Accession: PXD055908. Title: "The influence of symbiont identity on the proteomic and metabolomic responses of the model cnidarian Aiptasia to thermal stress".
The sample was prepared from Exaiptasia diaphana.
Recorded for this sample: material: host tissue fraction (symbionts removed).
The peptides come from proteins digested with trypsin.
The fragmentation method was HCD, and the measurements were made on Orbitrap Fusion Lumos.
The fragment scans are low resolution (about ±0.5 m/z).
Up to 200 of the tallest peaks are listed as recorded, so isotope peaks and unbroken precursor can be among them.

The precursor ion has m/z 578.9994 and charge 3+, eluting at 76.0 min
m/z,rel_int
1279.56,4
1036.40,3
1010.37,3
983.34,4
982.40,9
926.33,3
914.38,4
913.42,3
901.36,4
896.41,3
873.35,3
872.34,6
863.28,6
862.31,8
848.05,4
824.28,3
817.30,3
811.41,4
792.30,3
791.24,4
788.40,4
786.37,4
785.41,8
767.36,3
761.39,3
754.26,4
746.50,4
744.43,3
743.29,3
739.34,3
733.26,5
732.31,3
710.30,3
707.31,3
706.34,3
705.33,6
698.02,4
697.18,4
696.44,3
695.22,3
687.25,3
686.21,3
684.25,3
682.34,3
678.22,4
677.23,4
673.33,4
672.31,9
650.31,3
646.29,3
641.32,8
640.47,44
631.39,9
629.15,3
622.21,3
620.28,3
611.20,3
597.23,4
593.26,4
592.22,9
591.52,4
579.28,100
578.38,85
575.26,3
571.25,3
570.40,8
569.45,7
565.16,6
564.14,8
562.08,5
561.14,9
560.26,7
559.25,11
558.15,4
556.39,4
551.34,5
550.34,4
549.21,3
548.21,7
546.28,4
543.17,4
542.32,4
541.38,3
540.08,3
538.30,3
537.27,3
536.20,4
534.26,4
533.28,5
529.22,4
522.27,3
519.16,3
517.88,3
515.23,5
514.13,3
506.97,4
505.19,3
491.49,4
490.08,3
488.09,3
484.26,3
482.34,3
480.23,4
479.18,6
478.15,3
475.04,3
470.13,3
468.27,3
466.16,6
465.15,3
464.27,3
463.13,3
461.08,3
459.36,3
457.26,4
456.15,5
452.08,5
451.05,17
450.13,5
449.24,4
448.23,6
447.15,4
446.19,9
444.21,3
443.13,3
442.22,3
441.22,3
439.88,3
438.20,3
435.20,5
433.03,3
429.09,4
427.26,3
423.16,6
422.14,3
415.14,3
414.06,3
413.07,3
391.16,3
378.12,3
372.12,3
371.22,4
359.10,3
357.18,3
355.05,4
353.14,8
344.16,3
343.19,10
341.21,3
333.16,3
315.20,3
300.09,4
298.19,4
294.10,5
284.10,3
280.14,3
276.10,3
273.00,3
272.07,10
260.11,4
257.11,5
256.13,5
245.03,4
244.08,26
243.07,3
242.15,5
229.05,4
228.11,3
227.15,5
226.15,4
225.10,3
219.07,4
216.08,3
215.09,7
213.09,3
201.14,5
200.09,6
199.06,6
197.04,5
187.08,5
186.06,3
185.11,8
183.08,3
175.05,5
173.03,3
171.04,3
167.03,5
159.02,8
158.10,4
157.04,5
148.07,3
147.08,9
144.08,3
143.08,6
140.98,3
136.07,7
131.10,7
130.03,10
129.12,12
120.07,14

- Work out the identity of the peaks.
  y1 147.08
y2 244.08
y3 391.16
y6 767.36
y9 982.40
y10^2 548.21
y12 1279.56
y12^2 640.47
b1 159.02
b2 272.07
b3 343.19
b14^2 746.50
y2-H2O 226.15
b4-H2O 438.20
a3 315.20
imm. F 120.07
y9 13C 983.34

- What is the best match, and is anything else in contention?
  [+57.0215]-TLAIPSIGTGTFKFPK
Reliability: fairly high
Competing matches: -

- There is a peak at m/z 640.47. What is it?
  The peak at m/z 640.47 is y12^2: the last 12 residues (PSIGTGTFKFPK), charge 2+.

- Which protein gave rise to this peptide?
  Macro domain-containing protein (A0A913XVY8), residues 305 to 320.

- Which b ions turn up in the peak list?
  b1, b2, b3 and b14.